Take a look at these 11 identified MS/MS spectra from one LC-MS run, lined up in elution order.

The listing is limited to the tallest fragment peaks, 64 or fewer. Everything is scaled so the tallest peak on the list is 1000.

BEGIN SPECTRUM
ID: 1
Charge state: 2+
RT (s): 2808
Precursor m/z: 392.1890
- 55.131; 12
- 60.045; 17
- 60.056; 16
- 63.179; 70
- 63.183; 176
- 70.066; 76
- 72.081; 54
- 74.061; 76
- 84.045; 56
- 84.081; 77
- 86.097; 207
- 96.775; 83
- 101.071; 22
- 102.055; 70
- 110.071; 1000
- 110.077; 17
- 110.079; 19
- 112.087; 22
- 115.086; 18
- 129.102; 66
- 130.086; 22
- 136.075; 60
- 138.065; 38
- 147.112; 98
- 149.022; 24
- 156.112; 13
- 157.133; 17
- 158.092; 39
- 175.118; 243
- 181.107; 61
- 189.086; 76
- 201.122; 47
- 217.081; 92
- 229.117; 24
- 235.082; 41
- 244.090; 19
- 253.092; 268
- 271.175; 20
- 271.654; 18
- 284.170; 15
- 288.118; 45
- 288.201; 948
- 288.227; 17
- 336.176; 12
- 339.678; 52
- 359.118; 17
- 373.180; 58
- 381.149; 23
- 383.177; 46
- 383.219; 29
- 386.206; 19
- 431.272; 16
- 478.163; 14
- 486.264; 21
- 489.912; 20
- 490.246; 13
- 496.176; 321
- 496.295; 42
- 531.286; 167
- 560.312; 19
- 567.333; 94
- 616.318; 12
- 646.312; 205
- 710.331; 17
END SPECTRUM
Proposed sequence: HDGADIR
P(correct): 0.99
Annotation: imm(L/I) at 86.097, imm(H) at 110.071, imm(R-NH3) at 112.087, y(1)-NH3 at 158.092, y(1) at 175.118, internal DI-CO at 201.122, internal DI at 229.117, b(2)-H2O at 235.082, internal DGA at 244.090, b(2) at 253.092, y(2)-NH3 at 271.175, y(2) at 288.201, internal DGAD at 359.118, b(4) at 381.149, y(3)-NH3 at 386.206, b(5)-H2O at 478.163, b(5) at 496.176, y(5) at 531.286, y(6) at 646.312
Another precursor seems to contribute: RSELEEQKR/3 at m/z 392.21, with b(3) at 373.180, y(3) at 431.272, b(4) at 486.264, y(4) at 560.312

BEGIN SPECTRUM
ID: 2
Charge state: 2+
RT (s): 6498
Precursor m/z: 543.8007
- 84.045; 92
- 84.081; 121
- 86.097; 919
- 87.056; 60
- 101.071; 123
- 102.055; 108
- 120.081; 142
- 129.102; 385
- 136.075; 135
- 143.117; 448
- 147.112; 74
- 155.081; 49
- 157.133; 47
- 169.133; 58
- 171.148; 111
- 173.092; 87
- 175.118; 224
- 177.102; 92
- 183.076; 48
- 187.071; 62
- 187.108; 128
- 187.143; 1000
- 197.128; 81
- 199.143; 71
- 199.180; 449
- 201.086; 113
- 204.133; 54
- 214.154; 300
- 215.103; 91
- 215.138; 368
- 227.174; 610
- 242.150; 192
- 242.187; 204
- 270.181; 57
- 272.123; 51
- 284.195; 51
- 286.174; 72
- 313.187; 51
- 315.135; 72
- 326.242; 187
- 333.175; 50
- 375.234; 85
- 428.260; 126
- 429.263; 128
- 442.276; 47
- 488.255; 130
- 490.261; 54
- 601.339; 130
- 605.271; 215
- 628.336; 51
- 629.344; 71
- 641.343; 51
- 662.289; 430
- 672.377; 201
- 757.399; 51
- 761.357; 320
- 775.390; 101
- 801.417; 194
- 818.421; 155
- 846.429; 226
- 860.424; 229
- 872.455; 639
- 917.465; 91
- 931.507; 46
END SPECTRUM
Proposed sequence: LLVVGPSGC[Carbamidomethyl]GK
P(correct): 0.99
Annotation: imm(K-NH3) at 84.081, imm(L/I) at 86.097, y(1)-H2O at 129.102, y(1) at 147.112, y(2)-NH3 at 187.108, a(2) at 199.180, y(2) at 204.133, b(2) at 227.174, b(3) at 326.242, y(6) at 605.271, y(7) at 662.289, y(8) at 761.357, y(9) at 860.424

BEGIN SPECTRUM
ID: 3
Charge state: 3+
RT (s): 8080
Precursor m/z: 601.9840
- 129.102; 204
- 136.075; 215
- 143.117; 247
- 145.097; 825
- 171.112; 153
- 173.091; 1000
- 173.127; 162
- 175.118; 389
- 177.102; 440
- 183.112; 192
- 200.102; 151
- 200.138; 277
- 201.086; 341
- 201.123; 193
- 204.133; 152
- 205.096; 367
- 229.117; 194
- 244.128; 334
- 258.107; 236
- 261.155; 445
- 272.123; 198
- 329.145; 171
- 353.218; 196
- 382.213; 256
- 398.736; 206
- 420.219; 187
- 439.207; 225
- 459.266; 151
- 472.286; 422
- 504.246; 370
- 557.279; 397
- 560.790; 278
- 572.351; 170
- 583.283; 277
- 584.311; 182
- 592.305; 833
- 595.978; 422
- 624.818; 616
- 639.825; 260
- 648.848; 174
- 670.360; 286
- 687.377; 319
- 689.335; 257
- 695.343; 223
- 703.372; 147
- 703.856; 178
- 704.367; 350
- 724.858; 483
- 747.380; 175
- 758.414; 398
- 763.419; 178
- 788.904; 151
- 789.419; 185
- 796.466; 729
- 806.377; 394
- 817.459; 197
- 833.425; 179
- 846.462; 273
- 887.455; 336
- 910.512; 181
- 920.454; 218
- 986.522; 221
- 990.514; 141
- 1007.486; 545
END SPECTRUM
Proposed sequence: QVGIQLTEGDGPHPLSR
P(correct): 0.90
Annotation: y(1) at 175.118, a(2) at 200.138, y(7)^2+ at 382.213, y(4) at 472.286, y(11)^2+ at 583.283, p-H2O^3+ at 595.978, y(12)^2+ at 639.825, y(13)-NH3^2+ at 695.343, y(13)^2+ at 703.856, y(7) at 763.419, y(15)^2+ at 788.904

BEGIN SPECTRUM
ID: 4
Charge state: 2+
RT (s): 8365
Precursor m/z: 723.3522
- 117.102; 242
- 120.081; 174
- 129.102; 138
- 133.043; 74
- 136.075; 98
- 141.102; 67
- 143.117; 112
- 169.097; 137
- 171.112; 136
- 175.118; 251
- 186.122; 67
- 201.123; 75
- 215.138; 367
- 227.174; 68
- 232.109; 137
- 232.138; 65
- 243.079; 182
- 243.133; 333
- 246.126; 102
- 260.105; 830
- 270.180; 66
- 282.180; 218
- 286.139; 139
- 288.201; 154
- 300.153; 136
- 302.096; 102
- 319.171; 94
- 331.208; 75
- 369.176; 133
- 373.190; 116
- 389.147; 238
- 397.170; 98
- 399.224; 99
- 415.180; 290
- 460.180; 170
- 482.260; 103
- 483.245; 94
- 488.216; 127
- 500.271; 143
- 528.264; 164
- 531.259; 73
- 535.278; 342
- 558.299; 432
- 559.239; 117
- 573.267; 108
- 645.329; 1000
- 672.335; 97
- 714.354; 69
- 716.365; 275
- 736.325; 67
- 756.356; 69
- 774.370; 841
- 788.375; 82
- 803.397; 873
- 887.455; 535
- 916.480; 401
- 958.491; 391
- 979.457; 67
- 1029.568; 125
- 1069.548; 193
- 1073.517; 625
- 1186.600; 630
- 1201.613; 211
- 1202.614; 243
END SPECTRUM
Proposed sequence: VC[Carbamidomethyl]LDALESPAASGR
P(correct): 0.99
Annotation: imm(C(cam)) at 133.043, internal PA-CO at 141.102, internal PA at 169.097, y(1) at 175.118, a(2) at 232.109, y(2) at 232.138, b(2) at 260.105, y(3) at 319.171, b(3) at 373.190, internal C[Carbamidomethyl]LD at 389.147, b(4) at 488.216, y(6) at 558.299, y(7) at 645.329, b(6) at 672.335, p-H2O^2+ at 714.354, y(8)-H2O at 756.356, y(8) at 774.370, y(9) at 887.455, y(10) at 958.491, y(11) at 1073.517, y(12) at 1186.600
Another precursor seems to contribute: LEGDLLSAGQEGVR/2 at m/z 722.37, with b(2) at 243.133, b(3) at 300.153, y(3) at 331.208, b(4) at 415.180, b(5) at 528.264, y(7) at 716.365, y(8) at 803.397, y(9) at 916.480, y(10) at 1029.568, y(12) at 1201.613

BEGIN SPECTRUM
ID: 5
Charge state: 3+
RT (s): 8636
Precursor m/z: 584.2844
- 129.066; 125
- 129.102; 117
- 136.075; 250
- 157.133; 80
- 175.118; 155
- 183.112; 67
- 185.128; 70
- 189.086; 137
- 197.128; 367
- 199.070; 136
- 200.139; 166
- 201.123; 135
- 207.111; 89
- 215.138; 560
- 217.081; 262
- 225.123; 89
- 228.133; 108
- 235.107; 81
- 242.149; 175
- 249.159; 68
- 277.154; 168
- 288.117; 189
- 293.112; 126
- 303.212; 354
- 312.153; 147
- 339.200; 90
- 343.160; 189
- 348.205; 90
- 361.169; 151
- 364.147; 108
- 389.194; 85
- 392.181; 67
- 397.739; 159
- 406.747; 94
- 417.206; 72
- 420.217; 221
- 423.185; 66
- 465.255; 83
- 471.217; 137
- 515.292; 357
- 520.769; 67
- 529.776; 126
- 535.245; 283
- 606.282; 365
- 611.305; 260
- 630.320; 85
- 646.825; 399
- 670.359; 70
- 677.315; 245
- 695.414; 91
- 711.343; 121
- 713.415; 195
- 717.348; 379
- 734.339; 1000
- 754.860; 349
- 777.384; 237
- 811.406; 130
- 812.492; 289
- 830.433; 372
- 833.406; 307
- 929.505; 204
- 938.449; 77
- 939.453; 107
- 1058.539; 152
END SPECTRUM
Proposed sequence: EISEAYEVLSDPDKR
P(correct): 0.99
Annotation: imm(Y) at 136.075, y(1) at 175.118, a(2) at 215.138, b(2)-H2O at 225.123, internal SEA at 288.117, y(2) at 303.212, b(3)-H2O at 312.153, internal EAY at 364.147, internal YEV at 392.181, y(8)^2+ at 465.255, y(4) at 515.292, y(9)-H2O^2+ at 520.769, y(9)^2+ at 529.776, y(10)^2+ at 611.305, y(5) at 630.320, y(11)^2+ at 646.825, y(12)^2+ at 711.343, y(6) at 717.348, y(13)^2+ at 754.860, y(14)^2+ at 811.406, y(7) at 830.433, y(8) at 929.505, y(9) at 1058.539

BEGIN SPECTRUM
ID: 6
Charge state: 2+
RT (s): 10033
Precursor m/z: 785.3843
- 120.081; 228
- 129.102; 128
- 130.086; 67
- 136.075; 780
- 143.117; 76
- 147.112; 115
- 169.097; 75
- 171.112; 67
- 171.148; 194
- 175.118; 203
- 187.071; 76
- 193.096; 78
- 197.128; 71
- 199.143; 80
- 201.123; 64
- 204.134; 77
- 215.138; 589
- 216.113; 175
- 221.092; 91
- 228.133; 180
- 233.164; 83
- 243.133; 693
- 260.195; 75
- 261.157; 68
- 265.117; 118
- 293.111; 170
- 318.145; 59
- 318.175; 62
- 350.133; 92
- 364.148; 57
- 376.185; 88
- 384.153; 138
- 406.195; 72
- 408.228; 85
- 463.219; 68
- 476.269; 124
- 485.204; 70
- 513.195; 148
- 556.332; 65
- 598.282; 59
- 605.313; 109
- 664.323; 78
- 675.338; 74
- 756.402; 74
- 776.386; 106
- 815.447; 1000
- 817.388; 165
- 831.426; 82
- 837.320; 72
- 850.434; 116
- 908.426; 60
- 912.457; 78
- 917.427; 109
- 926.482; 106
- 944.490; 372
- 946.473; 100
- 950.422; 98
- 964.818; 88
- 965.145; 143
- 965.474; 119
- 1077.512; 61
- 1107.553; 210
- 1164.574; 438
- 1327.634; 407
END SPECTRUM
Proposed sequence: LEYGYEPIESELK
P(correct): 0.99
Annotation: y(1)-H2O at 129.102, y(1)-NH3 at 130.086, imm(Y) at 136.075, y(1) at 147.112, internal YG-CO at 193.096, a(2) at 215.138, internal YG at 221.092, b(2) at 243.133, y(2) at 260.195, internal EY-CO at 265.117, internal EY at 293.111, internal EYG at 350.133, internal YGY at 384.153, b(3) at 406.195, y(7)^2+ at 408.228, b(4) at 463.219, y(4) at 476.269, internal EYGY at 513.195, y(5) at 605.313, y(11)^2+ at 664.323, p-H2O^2+ at 776.386, y(7) at 815.447, y(8)-H2O at 926.482, y(8) at 944.490, y(9) at 1107.553, y(10) at 1164.574, y(11) at 1327.634

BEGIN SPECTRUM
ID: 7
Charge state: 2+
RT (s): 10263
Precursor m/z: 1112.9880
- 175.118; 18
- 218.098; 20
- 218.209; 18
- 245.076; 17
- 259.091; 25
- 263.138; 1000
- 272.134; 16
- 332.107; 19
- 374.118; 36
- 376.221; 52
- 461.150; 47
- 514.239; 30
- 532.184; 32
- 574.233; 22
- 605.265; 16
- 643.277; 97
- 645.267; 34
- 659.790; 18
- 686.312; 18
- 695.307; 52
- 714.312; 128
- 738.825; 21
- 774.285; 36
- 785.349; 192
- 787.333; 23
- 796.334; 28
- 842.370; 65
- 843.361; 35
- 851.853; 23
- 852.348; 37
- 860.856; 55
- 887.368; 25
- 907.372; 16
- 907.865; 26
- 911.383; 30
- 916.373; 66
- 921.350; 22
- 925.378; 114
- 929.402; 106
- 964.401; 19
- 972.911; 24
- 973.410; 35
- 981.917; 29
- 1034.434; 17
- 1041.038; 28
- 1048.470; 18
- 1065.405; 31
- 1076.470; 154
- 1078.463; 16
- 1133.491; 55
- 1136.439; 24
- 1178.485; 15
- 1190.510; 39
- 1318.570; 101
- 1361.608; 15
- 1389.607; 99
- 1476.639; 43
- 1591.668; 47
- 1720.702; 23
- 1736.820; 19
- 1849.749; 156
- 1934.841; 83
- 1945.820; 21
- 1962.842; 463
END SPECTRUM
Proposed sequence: RDNQEAAGSFGGQASDEEIPF
P(correct): 0.99
Annotation: internal DE at 245.076, internal EE at 259.091, y(2) at 263.138, b(2) at 272.134, internal SDE at 332.107, internal DEE at 374.118, y(3) at 376.221, internal SDEE at 461.150, b(4) at 514.239, b(5) at 643.277, b(13)^2+ at 659.790, b(14)^2+ at 695.307, b(6) at 714.312, b(15)^2+ at 738.825, b(7) at 785.349, b(16)-H2O^2+ at 787.333, b(16)^2+ at 796.334, b(8) at 842.370, b(17)-H2O^2+ at 851.853, b(17)-NH3^2+ at 852.348, b(17)^2+ at 860.856, b(18)-H2O^2+ at 916.373, b(18)^2+ at 925.378, b(9) at 929.402, b(19)-H2O^2+ at 972.911, b(19)-NH3^2+ at 973.410, b(19)^2+ at 981.917, a(10) at 1048.470, b(10) at 1076.470, b(11) at 1133.491, b(12) at 1190.510, b(13) at 1318.570, a(14) at 1361.608, b(14) at 1389.607, b(15) at 1476.639, b(16) at 1591.668, b(17) at 1720.702, b(18) at 1849.749, a(19) at 1934.841, b(19)-NH3 at 1945.820, b(19) at 1962.842

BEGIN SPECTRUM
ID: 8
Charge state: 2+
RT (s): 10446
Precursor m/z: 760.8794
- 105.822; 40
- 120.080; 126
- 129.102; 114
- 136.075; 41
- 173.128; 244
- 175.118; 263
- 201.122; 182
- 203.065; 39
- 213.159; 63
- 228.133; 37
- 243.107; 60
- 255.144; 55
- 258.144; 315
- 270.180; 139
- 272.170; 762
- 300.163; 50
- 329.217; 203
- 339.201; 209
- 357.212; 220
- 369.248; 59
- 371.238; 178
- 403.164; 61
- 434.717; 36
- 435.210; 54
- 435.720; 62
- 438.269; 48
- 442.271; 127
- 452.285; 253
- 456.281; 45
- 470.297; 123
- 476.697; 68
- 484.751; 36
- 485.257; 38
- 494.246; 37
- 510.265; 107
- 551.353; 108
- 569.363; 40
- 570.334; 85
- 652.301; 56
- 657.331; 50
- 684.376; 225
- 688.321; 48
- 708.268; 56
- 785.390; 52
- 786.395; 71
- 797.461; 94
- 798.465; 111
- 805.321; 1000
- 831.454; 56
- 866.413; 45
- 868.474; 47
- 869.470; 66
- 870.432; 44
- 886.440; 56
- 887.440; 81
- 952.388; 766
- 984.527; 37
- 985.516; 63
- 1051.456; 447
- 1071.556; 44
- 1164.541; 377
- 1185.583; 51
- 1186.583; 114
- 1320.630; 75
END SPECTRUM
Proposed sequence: SIGVLVFPGSNC[Carbamidomethyl]DR
P(correct): 0.99
Annotation: imm(F) at 120.080, a(2) at 173.128, y(1) at 175.118, b(2) at 201.122, internal VL at 213.159, b(3) at 258.144, internal IGV at 270.180, a(4) at 329.217, b(4)-H2O at 339.201, b(4) at 357.212, internal GVLV at 369.248, y(7)^2+ at 403.164, b(5)-H2O at 452.285, b(5) at 470.297, y(8)^2+ at 476.697, b(6)-H2O at 551.353, b(6) at 569.363, y(12)-NH3^2+ at 652.301, y(6) at 708.268, y(7) at 805.321, y(8) at 952.388, y(9) at 1051.456, y(10) at 1164.541, y(12) at 1320.630

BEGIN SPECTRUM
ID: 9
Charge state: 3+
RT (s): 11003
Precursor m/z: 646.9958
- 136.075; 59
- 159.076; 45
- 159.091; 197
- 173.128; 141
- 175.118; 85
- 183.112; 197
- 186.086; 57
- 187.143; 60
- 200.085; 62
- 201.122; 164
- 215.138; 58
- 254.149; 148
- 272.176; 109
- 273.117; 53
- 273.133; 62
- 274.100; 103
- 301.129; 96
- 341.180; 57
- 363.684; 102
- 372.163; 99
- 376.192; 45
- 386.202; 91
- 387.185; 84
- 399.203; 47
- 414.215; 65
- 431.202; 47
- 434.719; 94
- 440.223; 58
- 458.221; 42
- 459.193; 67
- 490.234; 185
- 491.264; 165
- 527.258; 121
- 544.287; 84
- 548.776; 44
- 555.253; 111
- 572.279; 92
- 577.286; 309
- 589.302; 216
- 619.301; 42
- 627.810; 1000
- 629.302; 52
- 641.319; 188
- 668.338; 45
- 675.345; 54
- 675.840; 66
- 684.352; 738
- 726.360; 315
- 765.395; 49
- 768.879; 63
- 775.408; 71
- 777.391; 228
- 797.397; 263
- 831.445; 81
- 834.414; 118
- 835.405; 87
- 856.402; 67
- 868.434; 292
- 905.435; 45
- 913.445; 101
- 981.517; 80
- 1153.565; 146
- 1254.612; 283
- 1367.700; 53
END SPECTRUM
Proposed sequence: LSANWITGDIAAHVNSNR
P(correct): 0.99
Annotation: internal SA at 159.076, imm(W) at 159.091, a(2) at 173.128, y(1) at 175.118, b(2)-H2O at 183.112, internal AN at 186.086, internal IT-CO at 187.143, b(2) at 201.122, internal IT at 215.138, b(3)-H2O at 254.149, internal SAN at 273.117, internal NW-CO at 273.133, internal TGD at 274.100, internal NW at 301.129, y(6)^2+ at 363.684, internal ANW at 372.163, y(3) at 376.192, b(4) at 386.202, internal ITGD at 387.185, y(7)^2+ at 399.203, internal NWI at 414.215, y(8)^2+ at 434.719, internal SANW at 459.193, y(4) at 490.234, y(9)^2+ at 491.264, a(5) at 544.287, y(10)^2+ at 548.776, b(5)-NH3 at 555.253, b(5) at 572.279, y(11)^2+ at 577.286, y(5) at 589.302, y(12)-NH3^2+ at 619.301, y(12)^2+ at 627.810, p-NH3^3+ at 641.319, b(6)-NH3 at 668.338, y(13)-H2O^2+ at 675.345, b(13)^2+ at 675.840, y(13)^2+ at 684.352, y(6) at 726.360, y(14)-NH3^2+ at 768.879, y(14)^2+ at 777.391, y(7) at 797.397, y(15)^2+ at 834.414, y(8) at 868.434, y(17)^2+ at 913.445, y(9) at 981.517, y(11) at 1153.565, y(12) at 1254.612, y(13) at 1367.700

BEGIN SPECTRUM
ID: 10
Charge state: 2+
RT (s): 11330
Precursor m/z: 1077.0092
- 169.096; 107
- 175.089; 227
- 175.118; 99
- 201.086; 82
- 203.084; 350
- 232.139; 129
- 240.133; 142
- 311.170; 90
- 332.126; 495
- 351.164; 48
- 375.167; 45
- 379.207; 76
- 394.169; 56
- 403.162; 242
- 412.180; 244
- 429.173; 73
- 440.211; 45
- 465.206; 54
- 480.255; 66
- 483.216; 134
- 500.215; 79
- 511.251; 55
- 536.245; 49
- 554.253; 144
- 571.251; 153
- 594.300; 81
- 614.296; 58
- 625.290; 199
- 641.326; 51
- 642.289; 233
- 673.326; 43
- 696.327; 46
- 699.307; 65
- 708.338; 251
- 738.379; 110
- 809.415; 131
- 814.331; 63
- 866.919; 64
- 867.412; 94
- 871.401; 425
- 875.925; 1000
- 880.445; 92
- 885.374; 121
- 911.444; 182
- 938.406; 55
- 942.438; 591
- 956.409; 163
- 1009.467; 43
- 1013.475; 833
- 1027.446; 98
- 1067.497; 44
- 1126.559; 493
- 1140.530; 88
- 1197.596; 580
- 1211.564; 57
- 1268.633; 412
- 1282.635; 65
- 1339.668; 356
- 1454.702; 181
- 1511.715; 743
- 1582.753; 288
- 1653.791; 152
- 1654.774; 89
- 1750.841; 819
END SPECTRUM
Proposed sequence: AMEAPAAGDAAALAAYNNTFGR
P(correct): 0.99
Annotation: internal AP at 169.096, a(2) at 175.089, y(1) at 175.118, internal EA at 201.086, b(2) at 203.084, y(2) at 232.139, internal APA at 240.133, internal APAA at 311.170, b(3) at 332.126, a(4) at 375.167, y(3) at 379.207, b(4) at 403.162, internal PAAGD at 412.180, y(4) at 480.255, internal PAAGDA at 483.216, b(5) at 500.215, b(6) at 571.251, y(5) at 594.300, a(7) at 614.296, b(7) at 642.289, b(8) at 699.307, y(6) at 708.338, b(9) at 814.331, y(18)-H2O^2+ at 866.919, y(18)-NH3^2+ at 867.412, y(7) at 871.401, y(18)^2+ at 875.925, b(10) at 885.374, y(19)^2+ at 911.444, b(11)-H2O at 938.406, y(8) at 942.438, b(11) at 956.409, y(9) at 1013.475, b(12) at 1027.446, y(10) at 1126.559, b(13) at 1140.530, y(11) at 1197.596, b(14) at 1211.564, y(12) at 1268.633, y(13) at 1339.668, y(14) at 1454.702, y(15) at 1511.715, y(16) at 1582.753, y(17) at 1653.791, y(18) at 1750.841

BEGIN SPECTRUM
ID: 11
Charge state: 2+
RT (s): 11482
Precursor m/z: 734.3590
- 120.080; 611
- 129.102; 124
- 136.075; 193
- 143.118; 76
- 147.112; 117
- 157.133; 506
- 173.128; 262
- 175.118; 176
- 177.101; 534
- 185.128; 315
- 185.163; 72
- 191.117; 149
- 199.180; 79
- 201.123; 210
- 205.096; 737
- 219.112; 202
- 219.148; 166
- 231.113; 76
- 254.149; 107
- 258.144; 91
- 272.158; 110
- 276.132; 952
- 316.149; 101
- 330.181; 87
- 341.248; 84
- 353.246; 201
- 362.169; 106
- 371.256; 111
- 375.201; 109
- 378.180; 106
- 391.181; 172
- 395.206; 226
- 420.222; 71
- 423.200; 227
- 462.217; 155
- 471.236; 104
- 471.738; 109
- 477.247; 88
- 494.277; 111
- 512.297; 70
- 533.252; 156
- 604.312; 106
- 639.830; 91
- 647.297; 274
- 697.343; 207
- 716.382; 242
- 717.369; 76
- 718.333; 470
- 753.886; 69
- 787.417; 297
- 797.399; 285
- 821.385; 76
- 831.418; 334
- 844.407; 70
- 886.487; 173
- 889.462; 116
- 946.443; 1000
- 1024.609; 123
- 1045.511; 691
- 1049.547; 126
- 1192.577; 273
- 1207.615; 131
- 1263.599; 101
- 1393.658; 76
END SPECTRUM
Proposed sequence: GFAFVDLANAADEK
P(correct): 0.99
Annotation: imm(F) at 120.080, y(1)-H2O at 129.102, y(1) at 147.112, internal LA-CO at 157.133, a(2) at 177.101, internal LA at 185.128, internal FA-CO at 191.117, b(2) at 205.096, internal FA at 219.112, y(2)-H2O at 258.144, b(3) at 276.132, internal FVD at 362.169, y(3) at 391.181, a(4) at 395.206, b(4) at 423.200, y(4) at 462.217, y(5) at 533.252, y(6) at 647.297, y(7) at 718.333, y(8) at 831.418, y(9) at 946.443, y(10) at 1045.511, y(13)-NH3 at 1393.658

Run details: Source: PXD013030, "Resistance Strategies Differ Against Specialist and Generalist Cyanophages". The study examines how naturally resistant marine Synechococcus cyanobacteria resist infection by specialist and generalist cyanophages, and whether resistance acts outside the cell (blocking entry) or inside it (arrest during infection). Proteomics was run on cyanobacterial cultures infected with cyanophages, plus an uninfected culture. The proteins underwent trypsin digestion. Data were collected with HCD fragmentation on Q Exactive.